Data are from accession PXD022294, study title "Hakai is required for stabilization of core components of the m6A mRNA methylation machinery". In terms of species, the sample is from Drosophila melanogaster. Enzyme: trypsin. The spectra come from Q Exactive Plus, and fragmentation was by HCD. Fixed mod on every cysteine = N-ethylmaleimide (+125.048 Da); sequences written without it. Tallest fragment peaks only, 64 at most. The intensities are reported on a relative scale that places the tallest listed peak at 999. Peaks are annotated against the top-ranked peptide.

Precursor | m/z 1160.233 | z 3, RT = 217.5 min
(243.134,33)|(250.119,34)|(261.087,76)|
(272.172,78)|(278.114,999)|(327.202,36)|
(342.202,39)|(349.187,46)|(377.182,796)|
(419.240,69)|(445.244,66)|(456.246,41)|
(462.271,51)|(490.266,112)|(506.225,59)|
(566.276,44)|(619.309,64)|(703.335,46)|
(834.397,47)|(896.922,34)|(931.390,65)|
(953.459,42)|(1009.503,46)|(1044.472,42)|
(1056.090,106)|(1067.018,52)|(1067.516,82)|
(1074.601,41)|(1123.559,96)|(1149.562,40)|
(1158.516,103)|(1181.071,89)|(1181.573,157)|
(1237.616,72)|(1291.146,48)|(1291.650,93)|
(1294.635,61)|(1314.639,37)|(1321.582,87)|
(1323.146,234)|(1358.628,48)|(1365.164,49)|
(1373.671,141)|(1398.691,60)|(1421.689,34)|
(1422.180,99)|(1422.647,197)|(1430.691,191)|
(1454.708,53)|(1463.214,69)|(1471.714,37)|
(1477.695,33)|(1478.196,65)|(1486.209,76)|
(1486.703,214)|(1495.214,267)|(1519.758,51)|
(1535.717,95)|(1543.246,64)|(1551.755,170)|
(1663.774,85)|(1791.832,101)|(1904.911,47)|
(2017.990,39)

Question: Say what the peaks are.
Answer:
ion	m/z
b2	278.114
b3	377.182
y24^2	1495.214
y21^2	1323.146
y24-NH3^2	1486.703
y23^2	1430.691
y25^2	1551.755
y18^2 isotope	1181.573
y22^2	1373.671
b4	490.266
y8	1158.516
y13	1791.832
y23-NH3^2	1422.180
y17^2	1123.559
y11	1535.717
y21-CH4SO^2 isotope	1291.650
y18^2	1181.071
y9	1321.582
y12	1663.774
y16^2 isotope	1067.516
y2	272.172
b2-NH3	261.087
y24-H2O^2	1486.209
y19^2	1237.616
y3	419.240
y24-CH4SO^2	1463.214
y6	931.390
y25-NH3^2	1543.246
b5	619.309
y20^2	1294.635
y23-CH4SO^2	1398.691
y16^2	1067.018
a4	462.271
y25-CH4SO^2	1519.758
y22-NH3^2	1365.164
y21-CH4SO^2	1291.146
y10-CH4SO	1358.628
y14	1904.911
b7	834.397
y15^2	1009.503
y5	703.335
a3	349.187
y4	566.276
y7	1044.472
internal NVIE	456.246
y15	2017.990
internal VIE	342.202
y11-CH4SO	1471.714
y21-NH3^2	1314.639
internal NVI	327.202
y23-H2O^2	1421.689
a2	250.119
internal IE	243.134

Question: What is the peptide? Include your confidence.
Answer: YNVIENTGNLDIDLLQQLTYNLCHM(+15.99)FPR
Certainty: confident, 99%
Alternative assignments: none

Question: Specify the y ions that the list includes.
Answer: y2, y3, y4, y5, y6, y7, y8, y9, y11, y12, y13, y14, y15, y16, y17, y18, y19, y20, y21, y22, y23, y24 and y25.

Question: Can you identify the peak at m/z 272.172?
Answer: The annotation at m/z 272.172 is y2, which stands for the last 2 residues (PR), charge 1+.

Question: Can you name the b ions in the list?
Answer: b2, b3, b4, b5 and b7.

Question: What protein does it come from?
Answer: Protein argonaute-2 (AGO2, Q9VUQ5), residues 1131 to 1158; the same sequence is also encoded elsewhere (other genes: 1).